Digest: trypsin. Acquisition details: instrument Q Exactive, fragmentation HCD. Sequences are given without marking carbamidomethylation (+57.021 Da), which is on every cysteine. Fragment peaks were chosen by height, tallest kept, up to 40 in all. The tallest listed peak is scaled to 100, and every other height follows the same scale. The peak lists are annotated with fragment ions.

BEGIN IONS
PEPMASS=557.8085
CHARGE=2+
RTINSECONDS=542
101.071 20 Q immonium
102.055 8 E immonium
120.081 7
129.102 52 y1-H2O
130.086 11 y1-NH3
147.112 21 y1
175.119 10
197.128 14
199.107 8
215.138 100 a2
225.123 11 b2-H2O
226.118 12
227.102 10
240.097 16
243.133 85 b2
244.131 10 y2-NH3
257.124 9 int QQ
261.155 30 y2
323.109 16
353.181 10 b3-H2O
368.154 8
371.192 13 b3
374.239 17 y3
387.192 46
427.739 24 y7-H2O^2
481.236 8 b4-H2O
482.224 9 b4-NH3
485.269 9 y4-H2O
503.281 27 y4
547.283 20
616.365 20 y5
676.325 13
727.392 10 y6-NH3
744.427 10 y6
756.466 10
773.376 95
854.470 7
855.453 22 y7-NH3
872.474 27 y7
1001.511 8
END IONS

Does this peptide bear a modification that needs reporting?
The answer is no.

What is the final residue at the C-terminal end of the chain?
K = lysine.

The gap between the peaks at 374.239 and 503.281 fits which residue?
The gap is 129.042, which matches glutamate (E), residue mass 129.043.

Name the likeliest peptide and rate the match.
LEQQIELNK (prob. 0.99)

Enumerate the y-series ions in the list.
y1, y2, y3, y4, y5, y6 and y7.

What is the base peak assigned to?
mz=215.138; ion=a2; description=the first 2 residues (LE), charge 1+, minus CO

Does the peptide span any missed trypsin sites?
It has none.